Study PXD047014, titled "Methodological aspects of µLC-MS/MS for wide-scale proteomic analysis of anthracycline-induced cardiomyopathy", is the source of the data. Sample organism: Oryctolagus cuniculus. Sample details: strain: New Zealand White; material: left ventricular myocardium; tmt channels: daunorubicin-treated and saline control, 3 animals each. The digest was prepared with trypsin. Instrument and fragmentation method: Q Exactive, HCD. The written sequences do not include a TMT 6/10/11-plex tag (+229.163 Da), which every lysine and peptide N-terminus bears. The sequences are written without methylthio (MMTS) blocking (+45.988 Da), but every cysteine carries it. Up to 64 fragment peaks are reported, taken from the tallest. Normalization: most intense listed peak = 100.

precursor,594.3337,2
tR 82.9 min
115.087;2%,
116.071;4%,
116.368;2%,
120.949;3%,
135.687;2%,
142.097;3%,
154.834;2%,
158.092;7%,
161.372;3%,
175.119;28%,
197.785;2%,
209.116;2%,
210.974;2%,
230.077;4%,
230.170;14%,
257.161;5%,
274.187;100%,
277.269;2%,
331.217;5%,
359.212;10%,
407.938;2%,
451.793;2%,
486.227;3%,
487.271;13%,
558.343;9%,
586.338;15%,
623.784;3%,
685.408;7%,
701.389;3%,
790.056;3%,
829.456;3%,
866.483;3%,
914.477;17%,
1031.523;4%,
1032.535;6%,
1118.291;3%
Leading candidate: EQVVGGDVR
ID confidence: high, 99%
Molecular formula: C47[13C]4H87N14[15N]O17
Calculated mass: 1186.6509 Da
Explained intensity: 81%
Bonds covered: 6 of 8
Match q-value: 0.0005
Protein match: Xin actin binding repeat containing 1 (XIRP1, G1U037)
Protein positions: 363-371
Protein's organism: Oryctolagus cuniculus
Fragment matches: [(158.09, "y1-NH3"), (175.12, "y1"), (230.08, "int. GGD"), (230.17, "whole tag"), (257.16, "y2-NH3"), (274.19, "y2"), (331.22, "a1"), (359.21, "b1"), (486.23, "y5-NH3"), (487.27, "b2"), (558.34, "a3"), (586.34, "b3"), (685.41, "b4"), (701.39, "y7"), (829.46, "y8"), (914.48, "b7")]